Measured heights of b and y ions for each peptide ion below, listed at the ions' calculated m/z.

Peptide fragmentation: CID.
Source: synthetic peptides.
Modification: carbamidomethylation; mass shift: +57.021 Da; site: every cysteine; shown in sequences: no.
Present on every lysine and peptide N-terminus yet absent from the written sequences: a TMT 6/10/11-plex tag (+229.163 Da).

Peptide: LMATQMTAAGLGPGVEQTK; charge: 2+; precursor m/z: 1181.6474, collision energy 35
343.254 4 b1
376.276 7 y1
474.295 7 b2
477.323 7 y2
545.332 12 b3
605.382 14 y3
646.380 8 b4
734.425 20 y4
774.438 17 b5
833.493 4 y5
890.514 8 y6
905.479 28 b6
945.004 1 y17++
987.567 47 y7
1006.526 25 b7
1010.524 1 y18++
1044.589 100 y8
1077.563 29 b8
1148.600 68 b9
1157.673 18 y9
1205.622 34 b10
1214.694 64 y10
1285.731 29 y11
1318.706 58 b11
1356.768 16 y12
1375.728 32 b12
1457.816 22 y13
1529.802 1 b14
1588.857 13 y14
1628.870 7 b15
1716.915 3 y15
1757.913 6 b16
1817.963 6 y16
1885.971 3 b17
1889.000 5 y17
1987.019 2 b18

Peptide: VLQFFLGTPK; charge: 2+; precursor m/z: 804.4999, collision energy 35
329.239 23 b1
376.276 14 y1
442.323 24 b2
473.328 100 y2
570.381 47 b3
574.376 11 y3
631.398 53 y4
717.450 41 b4
744.482 34 y5
864.518 56 b5
891.550 38 y6
977.602 58 b6
1034.624 26 b7
1038.619 37 y7
1135.671 55 b8
1166.677 20 y8
1279.761 31 y9

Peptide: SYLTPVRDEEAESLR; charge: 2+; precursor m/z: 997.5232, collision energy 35
288.203 2 y2
317.202 8 b1
375.235 29 y3
417.204 3 y7++
480.266 19 b2
504.278 3 y4
523.813 3 b7++
575.315 55 y5
581.327 10 b8++
593.350 31 b3
602.302 2 y10++
645.848 5 b9++
650.828 18 y11++
694.397 45 b4
701.352 6 y12++
704.357 34 y6
710.370 11 b10++
745.888 3 b11++
757.894 3 y13++
791.450 3 b5
810.409 10 b12++
833.400 97 y7
839.426 15 y14++
853.925 24 b13++
890.518 13 b6
910.467 40 b14++
948.427 31 y8
1046.620 15 b7
1161.646 100 b8
1290.689 27 b9
1300.649 10 y11
1401.697 6 y12
1419.732 40 b10
1490.769 5 b11
1619.811 35 b12
1706.844 5 b13
1819.927 18 b14

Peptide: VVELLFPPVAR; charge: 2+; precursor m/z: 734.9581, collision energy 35
246.156 3 y2
329.239 67 b1
343.703 4 y6++
345.224 3 y3
400.245 9 y7++
428.307 38 b2
442.277 8 y4
456.787 3 y8++
521.308 5 y9++
539.330 100 y5
557.350 89 b3
570.842 5 y10++
670.434 75 b4
686.398 73 y6
783.518 84 b5
799.482 36 y7
912.567 41 y8
930.586 84 b6
1027.639 2 b7
1041.609 25 y9
1140.678 31 y10
1223.760 2 b9
1294.797 5 b10

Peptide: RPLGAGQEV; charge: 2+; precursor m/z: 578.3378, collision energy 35
327.218 1 b4++
362.737 2 b5++
386.271 10 b1
391.248 4 b6++
455.277 28 b7++
519.798 100 b8++
560.267 3 y6
596.408 3 b3
653.430 3 b4
724.467 4 b5
770.404 9 y8
781.488 4 b6
909.547 7 b7
1038.589 2 b8

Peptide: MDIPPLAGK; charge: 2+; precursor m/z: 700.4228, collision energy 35
361.211 4 b1
376.276 3 y1
406.266 5 y6++
433.297 9 y2
476.238 90 b2
504.334 8 y3
589.322 56 b3
617.418 3 y4
686.374 5 b4
714.471 11 y5
811.524 100 y6
896.511 3 b6
924.608 33 y7
967.548 4 b7
1024.570 1 b8
1039.635 6 y8

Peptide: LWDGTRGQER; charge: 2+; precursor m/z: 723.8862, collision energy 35
343.254 6 b1
402.210 4 y7++
489.242 11 y4
529.334 4 b2
552.763 2 y9++
572.309 3 b8++
636.830 29 b9++
644.361 100 b3
645.343 66 y5
701.382 21 b4
802.430 2 b5
803.412 60 y7
918.439 1 y8
958.531 5 b6
1143.611 2 b8
1272.653 16 b9